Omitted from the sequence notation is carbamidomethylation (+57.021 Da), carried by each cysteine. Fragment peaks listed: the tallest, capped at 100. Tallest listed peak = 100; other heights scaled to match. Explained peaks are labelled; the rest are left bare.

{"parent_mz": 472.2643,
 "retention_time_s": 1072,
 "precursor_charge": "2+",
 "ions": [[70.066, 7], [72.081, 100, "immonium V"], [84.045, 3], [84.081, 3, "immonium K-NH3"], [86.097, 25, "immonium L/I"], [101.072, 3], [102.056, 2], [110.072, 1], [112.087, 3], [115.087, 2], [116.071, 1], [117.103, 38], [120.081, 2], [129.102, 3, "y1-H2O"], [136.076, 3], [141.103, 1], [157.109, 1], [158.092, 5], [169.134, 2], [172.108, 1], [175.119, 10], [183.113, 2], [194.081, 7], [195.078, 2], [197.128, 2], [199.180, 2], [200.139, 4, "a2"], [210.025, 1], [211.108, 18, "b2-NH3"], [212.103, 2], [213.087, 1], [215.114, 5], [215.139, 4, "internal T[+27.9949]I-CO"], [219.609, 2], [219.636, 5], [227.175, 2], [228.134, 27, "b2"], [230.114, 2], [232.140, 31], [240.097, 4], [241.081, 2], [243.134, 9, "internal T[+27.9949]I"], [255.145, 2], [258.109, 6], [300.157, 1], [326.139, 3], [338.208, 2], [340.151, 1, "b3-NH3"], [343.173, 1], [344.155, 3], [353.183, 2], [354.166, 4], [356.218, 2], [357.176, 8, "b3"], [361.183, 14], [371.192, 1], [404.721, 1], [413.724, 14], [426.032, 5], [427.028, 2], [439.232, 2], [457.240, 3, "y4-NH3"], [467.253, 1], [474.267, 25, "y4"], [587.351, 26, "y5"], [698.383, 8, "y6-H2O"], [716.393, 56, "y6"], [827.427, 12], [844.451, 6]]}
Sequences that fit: {"INT[+27.9949]INNVK": "possible, 40%", "VQEVAELR": "unlikely, 20%"}
The evidence is split between these peptides.
Measured neutral mass: 942.514 Da

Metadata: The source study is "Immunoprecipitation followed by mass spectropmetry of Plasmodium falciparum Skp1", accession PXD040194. The sample derives from Plasmodium falciparum 3D7. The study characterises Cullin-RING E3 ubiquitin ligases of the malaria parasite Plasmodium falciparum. Digestion of the proteins employed trypsin. The fragmentation method was HCD, and the measurements were made on Q Exactive HF.